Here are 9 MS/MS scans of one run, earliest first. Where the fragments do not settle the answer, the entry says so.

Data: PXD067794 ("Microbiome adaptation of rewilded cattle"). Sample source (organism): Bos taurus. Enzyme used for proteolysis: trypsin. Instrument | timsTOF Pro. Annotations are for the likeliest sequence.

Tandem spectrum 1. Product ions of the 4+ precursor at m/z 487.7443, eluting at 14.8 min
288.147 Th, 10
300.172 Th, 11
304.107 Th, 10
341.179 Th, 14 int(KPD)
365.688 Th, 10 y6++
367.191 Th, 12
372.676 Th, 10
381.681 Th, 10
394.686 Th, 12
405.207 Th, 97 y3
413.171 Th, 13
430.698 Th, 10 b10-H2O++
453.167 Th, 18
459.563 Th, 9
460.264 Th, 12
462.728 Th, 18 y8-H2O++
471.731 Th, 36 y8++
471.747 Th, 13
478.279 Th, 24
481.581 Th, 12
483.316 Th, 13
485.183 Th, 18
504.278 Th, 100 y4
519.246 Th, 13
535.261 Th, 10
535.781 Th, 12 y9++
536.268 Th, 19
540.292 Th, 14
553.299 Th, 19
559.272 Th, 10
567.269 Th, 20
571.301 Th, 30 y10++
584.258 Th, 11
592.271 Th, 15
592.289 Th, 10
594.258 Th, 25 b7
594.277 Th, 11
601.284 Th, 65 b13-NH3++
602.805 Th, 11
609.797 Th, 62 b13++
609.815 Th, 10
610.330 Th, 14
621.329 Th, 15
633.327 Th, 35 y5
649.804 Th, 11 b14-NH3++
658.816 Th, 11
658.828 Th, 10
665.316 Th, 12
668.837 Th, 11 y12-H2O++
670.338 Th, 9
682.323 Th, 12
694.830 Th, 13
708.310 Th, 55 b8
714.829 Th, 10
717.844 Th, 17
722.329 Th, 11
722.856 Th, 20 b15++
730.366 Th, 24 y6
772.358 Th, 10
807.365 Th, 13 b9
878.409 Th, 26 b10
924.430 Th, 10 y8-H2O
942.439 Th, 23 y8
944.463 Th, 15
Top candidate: GHGVEGGNVAKPDPEVTER
Assignment confidence: very high
PTMs: none | Measured neutral mass: 1946.948 Da | Termini: one end was not made by the enzyme

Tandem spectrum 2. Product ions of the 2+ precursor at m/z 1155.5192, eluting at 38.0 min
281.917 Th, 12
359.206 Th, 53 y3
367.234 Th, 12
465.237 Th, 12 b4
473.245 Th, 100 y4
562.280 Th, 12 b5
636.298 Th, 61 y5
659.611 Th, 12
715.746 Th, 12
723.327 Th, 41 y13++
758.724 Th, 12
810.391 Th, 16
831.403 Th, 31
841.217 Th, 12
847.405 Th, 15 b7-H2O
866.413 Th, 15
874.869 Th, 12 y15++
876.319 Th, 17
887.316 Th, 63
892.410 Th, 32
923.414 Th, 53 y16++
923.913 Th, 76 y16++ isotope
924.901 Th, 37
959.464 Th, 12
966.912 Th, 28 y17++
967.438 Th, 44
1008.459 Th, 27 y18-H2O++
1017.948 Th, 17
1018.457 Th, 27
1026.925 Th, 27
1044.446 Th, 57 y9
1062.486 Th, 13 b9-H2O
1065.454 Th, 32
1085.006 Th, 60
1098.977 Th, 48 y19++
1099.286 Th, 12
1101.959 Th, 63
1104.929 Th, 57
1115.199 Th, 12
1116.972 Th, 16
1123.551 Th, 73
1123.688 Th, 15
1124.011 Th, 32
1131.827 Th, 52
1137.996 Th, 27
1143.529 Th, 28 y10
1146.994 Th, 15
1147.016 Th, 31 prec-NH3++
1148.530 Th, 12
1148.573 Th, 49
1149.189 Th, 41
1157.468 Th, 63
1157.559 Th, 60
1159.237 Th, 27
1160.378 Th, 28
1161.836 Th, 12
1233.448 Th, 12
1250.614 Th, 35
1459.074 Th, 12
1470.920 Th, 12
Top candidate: LYTSPTW(+15.99)SQSVM(+15.99)SSSYNPSR
Assignment confidence: low
Measured neutral mass: 2309.024 Da

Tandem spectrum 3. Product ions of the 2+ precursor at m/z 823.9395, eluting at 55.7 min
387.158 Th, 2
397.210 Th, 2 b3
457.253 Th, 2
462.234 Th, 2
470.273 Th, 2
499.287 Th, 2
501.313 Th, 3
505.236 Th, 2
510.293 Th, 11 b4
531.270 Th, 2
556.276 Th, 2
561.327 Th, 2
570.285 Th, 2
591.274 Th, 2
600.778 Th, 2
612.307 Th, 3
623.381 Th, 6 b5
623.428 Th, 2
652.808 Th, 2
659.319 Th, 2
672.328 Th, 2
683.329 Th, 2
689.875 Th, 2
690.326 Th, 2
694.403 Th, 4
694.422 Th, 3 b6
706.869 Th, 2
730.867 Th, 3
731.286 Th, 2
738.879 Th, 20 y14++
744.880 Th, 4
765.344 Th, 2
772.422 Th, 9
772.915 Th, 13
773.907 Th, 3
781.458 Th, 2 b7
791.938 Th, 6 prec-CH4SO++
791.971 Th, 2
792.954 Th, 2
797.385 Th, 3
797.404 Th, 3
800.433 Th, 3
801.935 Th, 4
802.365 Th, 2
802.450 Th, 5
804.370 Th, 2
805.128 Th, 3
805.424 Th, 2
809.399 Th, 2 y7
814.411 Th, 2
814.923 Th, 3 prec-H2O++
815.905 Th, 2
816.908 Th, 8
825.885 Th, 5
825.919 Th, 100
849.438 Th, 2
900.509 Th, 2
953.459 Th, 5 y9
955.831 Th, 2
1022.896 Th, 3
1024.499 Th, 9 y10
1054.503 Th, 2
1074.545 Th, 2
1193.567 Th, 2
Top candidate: (+57.02)-IPELLASGM(+15.99)VDSLTK
Assignment confidence: high
PTMs: carbamidomethylation on the N-terminus and oxidation on M9 | Measured neutral mass: 1645.864 Da

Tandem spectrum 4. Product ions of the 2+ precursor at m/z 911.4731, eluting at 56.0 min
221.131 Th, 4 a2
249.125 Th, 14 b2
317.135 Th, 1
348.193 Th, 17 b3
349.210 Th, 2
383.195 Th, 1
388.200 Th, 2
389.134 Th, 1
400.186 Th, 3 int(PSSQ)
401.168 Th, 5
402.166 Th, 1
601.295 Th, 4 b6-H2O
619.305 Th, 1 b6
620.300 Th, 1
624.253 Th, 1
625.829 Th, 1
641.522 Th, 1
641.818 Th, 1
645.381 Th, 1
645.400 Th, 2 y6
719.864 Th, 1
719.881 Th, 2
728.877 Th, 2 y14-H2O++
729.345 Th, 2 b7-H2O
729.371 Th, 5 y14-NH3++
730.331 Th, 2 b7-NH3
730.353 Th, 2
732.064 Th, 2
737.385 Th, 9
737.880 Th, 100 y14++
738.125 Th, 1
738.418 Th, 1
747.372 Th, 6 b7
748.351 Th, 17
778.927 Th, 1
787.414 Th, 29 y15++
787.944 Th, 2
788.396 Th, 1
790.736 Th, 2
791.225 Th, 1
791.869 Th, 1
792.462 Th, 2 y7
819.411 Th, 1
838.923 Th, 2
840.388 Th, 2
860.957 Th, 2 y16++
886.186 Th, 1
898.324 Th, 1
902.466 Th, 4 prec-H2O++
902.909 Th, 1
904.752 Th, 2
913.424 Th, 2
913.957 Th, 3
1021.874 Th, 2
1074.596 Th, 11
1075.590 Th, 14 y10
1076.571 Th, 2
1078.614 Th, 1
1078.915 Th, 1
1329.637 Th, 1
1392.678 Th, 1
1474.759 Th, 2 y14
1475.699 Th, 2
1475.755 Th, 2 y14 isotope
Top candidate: TFVPSSQPGQ(+0.98)FTLGNIK
Assignment confidence: low
Close rivals: TFVPSSQ(+0.98)PGQFTLGNIK, very low
The doubt is over which residue is modified.
Measured neutral mass: 1820.932 Da

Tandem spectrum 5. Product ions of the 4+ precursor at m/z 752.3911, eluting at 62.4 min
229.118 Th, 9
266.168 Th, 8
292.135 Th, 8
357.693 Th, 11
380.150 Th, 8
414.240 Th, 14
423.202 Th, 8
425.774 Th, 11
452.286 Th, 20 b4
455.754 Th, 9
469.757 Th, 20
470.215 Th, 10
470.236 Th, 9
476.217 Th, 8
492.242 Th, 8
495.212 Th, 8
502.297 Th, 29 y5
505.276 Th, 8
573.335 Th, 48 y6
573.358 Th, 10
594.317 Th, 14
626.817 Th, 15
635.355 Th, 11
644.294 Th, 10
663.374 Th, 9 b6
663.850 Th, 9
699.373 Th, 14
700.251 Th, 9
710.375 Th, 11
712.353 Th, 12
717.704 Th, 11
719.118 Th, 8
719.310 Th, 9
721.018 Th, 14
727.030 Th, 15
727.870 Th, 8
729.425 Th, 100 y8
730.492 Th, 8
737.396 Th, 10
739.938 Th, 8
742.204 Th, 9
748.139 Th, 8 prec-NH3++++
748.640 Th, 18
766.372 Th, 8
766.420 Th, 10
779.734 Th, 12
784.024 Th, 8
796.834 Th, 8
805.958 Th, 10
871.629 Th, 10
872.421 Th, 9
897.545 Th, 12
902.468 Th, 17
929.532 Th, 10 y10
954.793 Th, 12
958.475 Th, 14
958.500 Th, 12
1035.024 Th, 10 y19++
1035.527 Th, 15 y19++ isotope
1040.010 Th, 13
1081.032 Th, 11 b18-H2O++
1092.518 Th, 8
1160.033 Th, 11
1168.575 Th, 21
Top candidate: IPLQPNFQADQFQGKW(+15.99)YTVGVAGNAIK
Assignment confidence: very low
Measured neutral mass: 3005.535 Da

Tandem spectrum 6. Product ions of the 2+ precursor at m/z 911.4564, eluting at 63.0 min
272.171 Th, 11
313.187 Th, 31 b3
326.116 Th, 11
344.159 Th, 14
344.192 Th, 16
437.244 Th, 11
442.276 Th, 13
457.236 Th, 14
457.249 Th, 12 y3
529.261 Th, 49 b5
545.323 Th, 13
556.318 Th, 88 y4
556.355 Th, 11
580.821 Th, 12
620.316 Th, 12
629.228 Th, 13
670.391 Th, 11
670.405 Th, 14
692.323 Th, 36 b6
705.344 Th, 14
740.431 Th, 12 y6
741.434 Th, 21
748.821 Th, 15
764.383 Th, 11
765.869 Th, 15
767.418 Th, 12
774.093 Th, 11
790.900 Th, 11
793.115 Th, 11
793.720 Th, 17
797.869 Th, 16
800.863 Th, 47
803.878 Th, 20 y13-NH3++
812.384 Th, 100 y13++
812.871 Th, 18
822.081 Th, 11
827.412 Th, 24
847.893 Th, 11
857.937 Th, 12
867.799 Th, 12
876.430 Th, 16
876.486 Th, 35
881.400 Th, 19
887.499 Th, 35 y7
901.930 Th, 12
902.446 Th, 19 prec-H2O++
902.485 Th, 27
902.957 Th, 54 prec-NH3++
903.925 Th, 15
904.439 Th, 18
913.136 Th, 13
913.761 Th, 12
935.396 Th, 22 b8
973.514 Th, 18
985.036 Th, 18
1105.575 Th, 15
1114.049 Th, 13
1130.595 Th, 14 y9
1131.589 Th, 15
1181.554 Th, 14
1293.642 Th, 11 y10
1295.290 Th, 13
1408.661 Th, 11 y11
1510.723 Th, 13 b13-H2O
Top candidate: VVNTDYNQ(+0.98)FAIVYFK
Assignment confidence: moderate
Close rivals: VVNTDYN(+0.98)QFAIVYFK, very low
The doubt is over which residue is modified.
Measured neutral mass: 1820.898 Da

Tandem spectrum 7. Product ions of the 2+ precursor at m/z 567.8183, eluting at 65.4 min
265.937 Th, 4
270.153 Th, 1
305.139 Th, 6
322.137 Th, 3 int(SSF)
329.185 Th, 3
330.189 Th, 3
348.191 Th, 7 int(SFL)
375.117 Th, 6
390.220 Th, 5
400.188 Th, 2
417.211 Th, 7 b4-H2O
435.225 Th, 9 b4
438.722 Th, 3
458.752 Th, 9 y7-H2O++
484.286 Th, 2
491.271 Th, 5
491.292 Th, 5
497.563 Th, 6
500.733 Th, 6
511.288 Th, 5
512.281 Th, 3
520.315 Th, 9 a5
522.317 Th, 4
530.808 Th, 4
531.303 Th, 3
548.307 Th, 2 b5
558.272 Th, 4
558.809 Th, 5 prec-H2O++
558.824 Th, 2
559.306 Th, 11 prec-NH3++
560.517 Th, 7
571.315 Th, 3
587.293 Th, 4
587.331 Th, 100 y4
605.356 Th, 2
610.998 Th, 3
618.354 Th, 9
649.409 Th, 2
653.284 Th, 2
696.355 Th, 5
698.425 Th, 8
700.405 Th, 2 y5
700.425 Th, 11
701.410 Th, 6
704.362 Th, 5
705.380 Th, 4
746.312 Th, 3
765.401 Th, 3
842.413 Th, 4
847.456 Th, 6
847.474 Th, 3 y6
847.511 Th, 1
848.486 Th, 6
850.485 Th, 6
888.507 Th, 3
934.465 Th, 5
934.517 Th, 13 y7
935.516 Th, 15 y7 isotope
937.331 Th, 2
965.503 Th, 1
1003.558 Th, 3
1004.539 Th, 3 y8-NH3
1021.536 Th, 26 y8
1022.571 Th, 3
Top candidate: ISSFLPW(+15.99)IR
Assignment confidence: moderate
Close rivals: ISSFLP(+15.99)WIR, very low
The doubt is over which residue is modified.
Measured neutral mass: 1133.622 Da

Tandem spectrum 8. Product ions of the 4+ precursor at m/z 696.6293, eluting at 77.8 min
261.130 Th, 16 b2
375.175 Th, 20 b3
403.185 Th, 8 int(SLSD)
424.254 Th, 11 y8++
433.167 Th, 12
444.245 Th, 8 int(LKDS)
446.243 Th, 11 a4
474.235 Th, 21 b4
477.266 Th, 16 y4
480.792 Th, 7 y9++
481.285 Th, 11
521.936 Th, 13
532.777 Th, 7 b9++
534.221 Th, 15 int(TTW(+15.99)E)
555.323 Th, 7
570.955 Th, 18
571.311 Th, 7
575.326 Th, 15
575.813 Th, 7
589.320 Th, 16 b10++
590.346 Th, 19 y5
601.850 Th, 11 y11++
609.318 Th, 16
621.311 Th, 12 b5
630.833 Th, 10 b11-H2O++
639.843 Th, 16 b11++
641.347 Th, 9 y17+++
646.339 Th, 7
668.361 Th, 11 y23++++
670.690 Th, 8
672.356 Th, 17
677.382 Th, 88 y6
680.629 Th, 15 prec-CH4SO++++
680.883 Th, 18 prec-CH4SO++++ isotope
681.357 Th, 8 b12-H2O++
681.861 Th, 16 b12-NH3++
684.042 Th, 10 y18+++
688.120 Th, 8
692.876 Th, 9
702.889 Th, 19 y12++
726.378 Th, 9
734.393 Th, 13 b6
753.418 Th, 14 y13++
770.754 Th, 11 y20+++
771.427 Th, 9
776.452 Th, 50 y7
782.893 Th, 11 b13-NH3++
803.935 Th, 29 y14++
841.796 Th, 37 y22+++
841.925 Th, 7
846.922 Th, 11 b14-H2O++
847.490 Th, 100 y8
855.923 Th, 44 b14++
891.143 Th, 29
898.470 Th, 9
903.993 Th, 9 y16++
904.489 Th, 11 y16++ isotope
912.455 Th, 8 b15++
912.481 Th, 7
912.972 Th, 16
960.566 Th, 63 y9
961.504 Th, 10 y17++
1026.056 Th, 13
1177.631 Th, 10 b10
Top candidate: LM(+15.99)NVFLKDSITTW(+15.99)EILAVSLSDKK
Assignment confidence: high
PTMs: oxidation on M2 and oxidation on W13 | Measured neutral mass: 2782.488 Da

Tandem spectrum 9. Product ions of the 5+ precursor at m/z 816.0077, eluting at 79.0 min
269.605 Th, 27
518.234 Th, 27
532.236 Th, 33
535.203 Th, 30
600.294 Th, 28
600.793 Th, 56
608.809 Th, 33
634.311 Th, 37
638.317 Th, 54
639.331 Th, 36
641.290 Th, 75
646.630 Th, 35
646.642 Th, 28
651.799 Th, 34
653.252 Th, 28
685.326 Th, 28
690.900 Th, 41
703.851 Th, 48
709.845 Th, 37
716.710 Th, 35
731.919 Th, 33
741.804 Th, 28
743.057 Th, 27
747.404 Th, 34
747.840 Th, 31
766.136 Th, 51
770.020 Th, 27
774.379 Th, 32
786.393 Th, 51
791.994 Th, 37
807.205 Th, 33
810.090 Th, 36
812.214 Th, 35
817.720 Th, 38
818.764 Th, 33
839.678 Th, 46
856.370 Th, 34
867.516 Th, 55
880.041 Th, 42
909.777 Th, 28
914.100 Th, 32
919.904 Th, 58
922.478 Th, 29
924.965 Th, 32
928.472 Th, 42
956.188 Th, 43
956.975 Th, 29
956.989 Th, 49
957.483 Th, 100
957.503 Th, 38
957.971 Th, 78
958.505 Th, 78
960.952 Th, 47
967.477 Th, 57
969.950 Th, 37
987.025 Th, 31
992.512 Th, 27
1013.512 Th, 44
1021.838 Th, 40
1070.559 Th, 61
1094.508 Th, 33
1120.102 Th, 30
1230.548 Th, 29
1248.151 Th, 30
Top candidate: unknown
Measured neutral mass: 4075.002 Da